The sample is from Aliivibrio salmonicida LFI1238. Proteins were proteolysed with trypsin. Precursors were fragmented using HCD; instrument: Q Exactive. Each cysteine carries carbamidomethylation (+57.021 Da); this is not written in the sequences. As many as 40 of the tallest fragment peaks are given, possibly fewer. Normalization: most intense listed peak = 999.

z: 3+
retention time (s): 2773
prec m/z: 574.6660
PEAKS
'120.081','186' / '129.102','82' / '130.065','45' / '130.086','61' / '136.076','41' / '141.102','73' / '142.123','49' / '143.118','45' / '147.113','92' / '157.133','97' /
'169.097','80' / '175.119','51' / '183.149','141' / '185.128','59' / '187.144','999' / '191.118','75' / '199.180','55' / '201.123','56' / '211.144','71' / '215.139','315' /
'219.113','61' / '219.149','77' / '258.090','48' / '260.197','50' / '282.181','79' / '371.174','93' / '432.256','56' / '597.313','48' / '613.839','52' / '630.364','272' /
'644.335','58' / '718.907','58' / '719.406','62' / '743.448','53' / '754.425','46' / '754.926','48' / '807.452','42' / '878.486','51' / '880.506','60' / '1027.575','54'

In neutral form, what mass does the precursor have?
1720.976 Da, calculated as (m/z − 1.00728) × 3.

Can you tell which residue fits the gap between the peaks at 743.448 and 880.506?
The spacing of 137.058 matches histidine (H), whose residue mass is 137.059.

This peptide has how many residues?
Residues: 15.

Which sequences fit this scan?
  TIAPIAQFHIPCLIK, very strong, 99%

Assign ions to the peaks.
187.14: y3^2+, 215.14: b2, 630.36: y5, 120.08: imm. F, 183.15: internal PI-CO, 157.13: internal IA-CO, 371.17: internal IPC, 147.11: y1, 129.10: y1-H2O, 169.10: internal AP, 282.18: internal IAP, 141.10: internal AP-CO, 211.14: internal PI, 719.41: y12^2+ iso1, 130.09: y1-NH3, 880.51: y7, 185.13: internal IA, 718.91: y12^2+, 1027.58: y8, 743.45: y6, 613.84: y10^2+, 260.20: y2, 258.09: internal PC, 754.93: y13^2+ iso1, 754.43: y13^2+

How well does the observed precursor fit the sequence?
The calculated m/z is 574.6639, so the error is +3.7 ppm.

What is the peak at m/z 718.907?
The peak at m/z 718.907 is y12^2+: the last 12 residues (PIAQFHIPCLIK), charge 2+.